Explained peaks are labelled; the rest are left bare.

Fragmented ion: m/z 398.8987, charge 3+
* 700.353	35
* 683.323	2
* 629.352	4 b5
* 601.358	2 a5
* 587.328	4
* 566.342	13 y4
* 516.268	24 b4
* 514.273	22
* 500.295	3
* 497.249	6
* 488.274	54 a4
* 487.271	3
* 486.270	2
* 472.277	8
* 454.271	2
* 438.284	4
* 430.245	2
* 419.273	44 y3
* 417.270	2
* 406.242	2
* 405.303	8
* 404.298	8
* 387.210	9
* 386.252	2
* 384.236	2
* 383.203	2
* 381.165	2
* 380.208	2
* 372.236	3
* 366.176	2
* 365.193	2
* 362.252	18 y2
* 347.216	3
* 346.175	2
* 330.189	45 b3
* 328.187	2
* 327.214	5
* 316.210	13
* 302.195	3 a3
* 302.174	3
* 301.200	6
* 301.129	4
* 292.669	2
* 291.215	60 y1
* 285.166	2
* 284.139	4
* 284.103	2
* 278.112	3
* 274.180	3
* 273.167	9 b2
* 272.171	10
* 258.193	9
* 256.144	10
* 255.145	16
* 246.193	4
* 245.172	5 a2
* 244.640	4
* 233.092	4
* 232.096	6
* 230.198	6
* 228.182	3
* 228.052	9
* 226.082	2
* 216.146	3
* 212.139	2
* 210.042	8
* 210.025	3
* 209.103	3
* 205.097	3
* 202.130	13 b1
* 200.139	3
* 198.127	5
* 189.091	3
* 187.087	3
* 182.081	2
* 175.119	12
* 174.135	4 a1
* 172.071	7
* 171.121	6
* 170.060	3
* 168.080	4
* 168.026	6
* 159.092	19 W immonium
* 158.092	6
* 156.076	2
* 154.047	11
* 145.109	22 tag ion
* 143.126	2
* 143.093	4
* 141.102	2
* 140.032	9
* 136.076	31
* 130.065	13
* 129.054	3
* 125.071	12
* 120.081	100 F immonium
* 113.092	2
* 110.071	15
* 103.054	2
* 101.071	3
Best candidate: [iTRAQ4plex]-GAGWLFGAK[iTRAQ4plex]
Conf.: 0.99
Molecular formula: C52[13C]6H87N13[15N]2O12
Calculated monoisotopic mass: 1193.6801 Da
Error: -4.8 ppm
Explained intensity: 48%
Cleavages seen: 8 of 8
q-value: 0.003
From protein: Serine/threonine-protein phosphatase 6 catalytic subunit (Ppp6c, Q9CQR6)
Protein's organism: Mus musculus

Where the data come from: Sample organism: Mus musculus. Enzymatic digestion was performed using trypsin. These spectra were measured on Q Exactive.